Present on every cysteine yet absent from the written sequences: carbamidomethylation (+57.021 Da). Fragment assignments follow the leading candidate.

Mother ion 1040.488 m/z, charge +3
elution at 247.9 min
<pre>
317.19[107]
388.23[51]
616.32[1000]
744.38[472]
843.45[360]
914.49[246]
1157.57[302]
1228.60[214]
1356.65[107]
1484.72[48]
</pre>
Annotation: 616.32 [y6] | 744.38 [y7] | 843.45 [y8] | 1157.57 [y11] | 914.49 [y9] | 1228.60 [y12] | 317.19 [y3] | 1356.65 [y13] | 388.23 [y4] | 1484.72 [y14]
Leading candidate: YFDNANEFSLYSAIQQADQAVQPMAAAR 0.90
Mods: none | Elemental formula: C137H203N37O45S | Calculated mass: 3118.4454 Da | Explained intensity: 100% | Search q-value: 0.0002 | Source protein: Glycine--tRNA ligase beta subunit (glyS, Q88RR9) | Position in protein: 600-627 | Residues the ladder does not order: Y1-I14, D18-Q19, P23-M24, A26-R28

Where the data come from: The origin of the sample is Pseudomonas putida KT2440. The sample: strain: PaW85 (KT2440 isogenic); material: whole cells; genotype: rluA deletion; medium: M9 glucose + casamino acids; time: mid-log phase. The protease used was trypsin. Mass spectrometer: LTQ Orbitrap XL.